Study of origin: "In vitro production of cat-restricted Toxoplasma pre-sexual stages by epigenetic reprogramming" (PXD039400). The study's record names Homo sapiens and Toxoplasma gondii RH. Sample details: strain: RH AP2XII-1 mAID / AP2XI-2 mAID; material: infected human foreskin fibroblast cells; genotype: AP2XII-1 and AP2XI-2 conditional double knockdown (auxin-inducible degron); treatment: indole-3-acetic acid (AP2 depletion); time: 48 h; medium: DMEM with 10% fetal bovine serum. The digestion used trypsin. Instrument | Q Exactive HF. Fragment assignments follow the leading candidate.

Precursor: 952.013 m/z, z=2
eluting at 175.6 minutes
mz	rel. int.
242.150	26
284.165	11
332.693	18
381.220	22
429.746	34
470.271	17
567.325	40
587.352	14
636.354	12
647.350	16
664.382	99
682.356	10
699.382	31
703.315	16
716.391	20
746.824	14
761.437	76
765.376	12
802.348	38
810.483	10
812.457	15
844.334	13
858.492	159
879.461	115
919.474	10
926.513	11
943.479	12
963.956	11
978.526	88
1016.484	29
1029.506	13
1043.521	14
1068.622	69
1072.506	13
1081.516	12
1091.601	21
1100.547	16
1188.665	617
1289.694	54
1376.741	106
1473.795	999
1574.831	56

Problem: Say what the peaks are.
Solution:
587.352  y5
716.391  y6 +E
879.461  y7 +Y
978.526  y8 +V
1091.601  y9 +L
1188.665  y10 +P
1289.694  y11 +T
1376.741  y12 +S
1473.795  y13 +P
1574.831  y14 +T
242.150  b3 +LAG
470.271  y4-18
636.354  y11-18^2

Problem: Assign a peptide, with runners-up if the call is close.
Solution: LAGSTPSTPLVYEVELAR (confidence 0.99)

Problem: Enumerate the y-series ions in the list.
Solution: y5, y6, y7, y8, y9, y10, y11, y12, y13 and y14.

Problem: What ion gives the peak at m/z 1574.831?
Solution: The signal at m/z 1574.831 corresponds to y14, namely the last 14 residues (TPSTPLVYEVELAR), charge 1+.

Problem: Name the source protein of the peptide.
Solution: 60S ribosomal export protein NMD3 (TGVEG_216480, A0A125YH63, Toxoplasma gondii), residues 450 to 467 (other genes whose proteins hold it: 1).